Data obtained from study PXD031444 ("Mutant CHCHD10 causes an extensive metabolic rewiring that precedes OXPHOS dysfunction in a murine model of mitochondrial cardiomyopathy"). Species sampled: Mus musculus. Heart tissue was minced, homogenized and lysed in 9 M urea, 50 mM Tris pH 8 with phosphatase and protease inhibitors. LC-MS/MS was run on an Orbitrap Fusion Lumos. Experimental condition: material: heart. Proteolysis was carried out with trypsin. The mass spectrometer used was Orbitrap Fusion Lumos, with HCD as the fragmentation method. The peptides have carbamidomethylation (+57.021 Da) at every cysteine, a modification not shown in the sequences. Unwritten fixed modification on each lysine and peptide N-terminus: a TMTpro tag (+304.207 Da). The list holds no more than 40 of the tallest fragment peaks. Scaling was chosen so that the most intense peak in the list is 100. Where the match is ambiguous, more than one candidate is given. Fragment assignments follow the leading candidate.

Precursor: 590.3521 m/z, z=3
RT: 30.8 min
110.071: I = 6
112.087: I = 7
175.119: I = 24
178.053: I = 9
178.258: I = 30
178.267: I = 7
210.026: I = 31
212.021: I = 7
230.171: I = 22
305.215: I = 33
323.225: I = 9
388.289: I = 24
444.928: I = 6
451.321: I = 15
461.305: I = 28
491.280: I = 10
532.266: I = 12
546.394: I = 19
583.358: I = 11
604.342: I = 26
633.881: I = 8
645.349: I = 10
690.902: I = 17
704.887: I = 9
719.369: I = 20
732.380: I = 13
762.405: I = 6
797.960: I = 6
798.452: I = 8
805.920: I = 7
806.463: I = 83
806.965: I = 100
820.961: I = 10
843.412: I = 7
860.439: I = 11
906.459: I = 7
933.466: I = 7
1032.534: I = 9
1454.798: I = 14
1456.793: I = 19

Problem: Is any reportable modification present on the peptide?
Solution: No, there is none to report.

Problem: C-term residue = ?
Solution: R, that is, arginine.

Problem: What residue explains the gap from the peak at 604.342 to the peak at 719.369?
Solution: A residue mass of 115.027, that of aspartate (D), matches the observed gap of 115.027.

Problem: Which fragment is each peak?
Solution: 175.119 -> y1 | 604.342 -> y5 | 719.369 -> y6 | 933.466 -> y8 | 1032.534 -> y9 | 583.358 -> b5(2+) | 633.881 -> b6(2+) | 690.902 -> b7(2+) | 112.087 -> immonium R-NH3 | 305.215 -> cleaved tag

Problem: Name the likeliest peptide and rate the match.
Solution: KVVDDTNITR
How sure: 99%

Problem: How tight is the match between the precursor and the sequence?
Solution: m/z (calc) = 590.3519; error = +0.3 ppm.

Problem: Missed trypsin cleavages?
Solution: Yes, 1: after K1.